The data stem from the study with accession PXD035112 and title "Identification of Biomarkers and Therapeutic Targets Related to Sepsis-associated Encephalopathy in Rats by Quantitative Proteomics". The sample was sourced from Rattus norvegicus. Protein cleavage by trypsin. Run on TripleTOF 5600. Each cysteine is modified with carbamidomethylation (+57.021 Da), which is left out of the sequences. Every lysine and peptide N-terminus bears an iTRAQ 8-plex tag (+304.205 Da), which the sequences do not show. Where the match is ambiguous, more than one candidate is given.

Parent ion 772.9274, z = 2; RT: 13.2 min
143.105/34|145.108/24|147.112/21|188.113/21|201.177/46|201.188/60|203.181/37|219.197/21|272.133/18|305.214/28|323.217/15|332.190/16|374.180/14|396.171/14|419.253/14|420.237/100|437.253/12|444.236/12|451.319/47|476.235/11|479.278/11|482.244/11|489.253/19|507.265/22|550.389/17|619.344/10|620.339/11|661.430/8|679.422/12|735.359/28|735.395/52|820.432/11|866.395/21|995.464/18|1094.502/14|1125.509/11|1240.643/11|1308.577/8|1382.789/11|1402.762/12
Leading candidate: DSLDMEVK - 99%
Bond coverage: 6 of 7 | Protein's organism: Rattus norvegicus | Observed mass: 1543.840 Da
Assigned peaks: {"305.214": "whole tag", "420.237": "b(1)", "451.319": "y(1)", "479.278": "a(2)", "489.253": "b(2)-H2O", "507.265": "b(2)", "550.389": "y(2)", "661.430": "y(3)-H2O", "679.422": "y(3)", "735.395": "b(4)", "995.464": "b(6)"}